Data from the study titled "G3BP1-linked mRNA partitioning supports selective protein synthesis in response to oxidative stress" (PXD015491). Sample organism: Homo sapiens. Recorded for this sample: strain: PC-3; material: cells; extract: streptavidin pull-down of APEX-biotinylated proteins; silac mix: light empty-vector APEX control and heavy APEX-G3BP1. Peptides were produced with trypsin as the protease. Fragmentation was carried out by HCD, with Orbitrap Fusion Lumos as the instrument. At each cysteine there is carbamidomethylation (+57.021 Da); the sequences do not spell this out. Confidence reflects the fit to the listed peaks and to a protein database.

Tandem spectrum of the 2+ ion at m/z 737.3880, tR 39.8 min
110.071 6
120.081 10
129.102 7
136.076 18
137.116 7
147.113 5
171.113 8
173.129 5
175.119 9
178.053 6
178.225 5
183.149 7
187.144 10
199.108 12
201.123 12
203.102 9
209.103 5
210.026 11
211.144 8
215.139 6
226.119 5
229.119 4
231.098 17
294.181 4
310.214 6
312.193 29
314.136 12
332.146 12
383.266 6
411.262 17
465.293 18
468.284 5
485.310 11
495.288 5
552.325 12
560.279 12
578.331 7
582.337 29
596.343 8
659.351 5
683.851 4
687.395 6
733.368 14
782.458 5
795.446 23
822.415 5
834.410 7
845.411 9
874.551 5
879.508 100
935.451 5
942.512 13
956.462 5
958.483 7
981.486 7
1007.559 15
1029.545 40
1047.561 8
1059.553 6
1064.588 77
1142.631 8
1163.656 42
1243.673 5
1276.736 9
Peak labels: {"y5": 465.293, "y6": 552.325, "y9": 795.446, "y10": 942.512, "y11": 1029.545, "y12": 1142.631, "y13": 1243.673, "b2": 231.098, "b3": 332.146, "y1-H2O": 137.116, "b3-H2O": 314.136, "a2": 203.102, "imm. F": 120.081}
Assignment: TETISFGSVSPGGVK[Label:13C(6)15N(2)] 0.99
Modifications: a heavy SILAC label on K15; Molecular formula: C58[13C]6H104N14[15N]2O23; Share of listed intensity explained: 23%; Backbone bonds with an ion: 7 of 14; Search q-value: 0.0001; Protein's organism: Homo sapiens; Order not shown by the fragments: T1-E2, G7-V9, P11-K15